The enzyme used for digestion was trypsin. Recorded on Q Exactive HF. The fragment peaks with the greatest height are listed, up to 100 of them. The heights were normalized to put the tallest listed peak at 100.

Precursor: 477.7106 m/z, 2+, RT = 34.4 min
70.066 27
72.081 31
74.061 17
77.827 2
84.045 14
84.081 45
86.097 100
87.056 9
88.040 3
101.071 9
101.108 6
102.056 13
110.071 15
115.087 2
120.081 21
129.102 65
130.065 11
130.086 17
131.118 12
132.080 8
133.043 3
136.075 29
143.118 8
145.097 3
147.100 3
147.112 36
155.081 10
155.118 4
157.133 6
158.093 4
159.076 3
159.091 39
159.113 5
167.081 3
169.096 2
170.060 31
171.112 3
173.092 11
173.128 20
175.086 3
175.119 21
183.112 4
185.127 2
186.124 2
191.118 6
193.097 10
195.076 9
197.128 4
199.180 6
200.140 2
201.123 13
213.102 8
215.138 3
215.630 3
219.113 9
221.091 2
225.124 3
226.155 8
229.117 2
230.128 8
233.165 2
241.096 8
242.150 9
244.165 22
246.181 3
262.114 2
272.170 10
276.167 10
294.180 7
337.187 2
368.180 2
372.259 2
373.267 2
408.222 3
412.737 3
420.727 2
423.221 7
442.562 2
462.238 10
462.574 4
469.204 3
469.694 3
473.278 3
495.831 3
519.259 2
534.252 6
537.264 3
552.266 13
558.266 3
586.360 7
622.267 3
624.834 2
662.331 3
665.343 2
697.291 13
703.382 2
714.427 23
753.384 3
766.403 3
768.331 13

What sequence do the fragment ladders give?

Precursor: m/z 477.7106; charge: 2+; neutral mass: 953.407 Da.

y series, C-terminal end first, starting from the mass of water plus a proton (19.018):
y1 147.112: +128.094 = K
y2 294.180: +147.068 = F
y3 408.222: +114.042 = N
y4 537.264: +129.042 = E
y5 697.291: +160.027 = C(+57.02)
y6 768.331: +71.040 = A
Gap between the last y ion and the whole peptide (MH+): 186.08 = W

The spectrum is assigned to WAC(+57.02)ENFK, calculated mass 953.407 Da.

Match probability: 0.99
Ions assigned:
84.045  imm E-H2O
84.081  imm K-NH3
87.056  imm N
101.108  imm K
102.056  imm E
120.081  imm F
129.102  y1-H2O
130.086  y1-NH3
133.043  imm C(cam)
147.112  y1
159.091  imm W
230.128  a2
294.180  y2
408.222  y3
519.259  y4-H2O
537.264  y4
697.291  y5
768.331  y6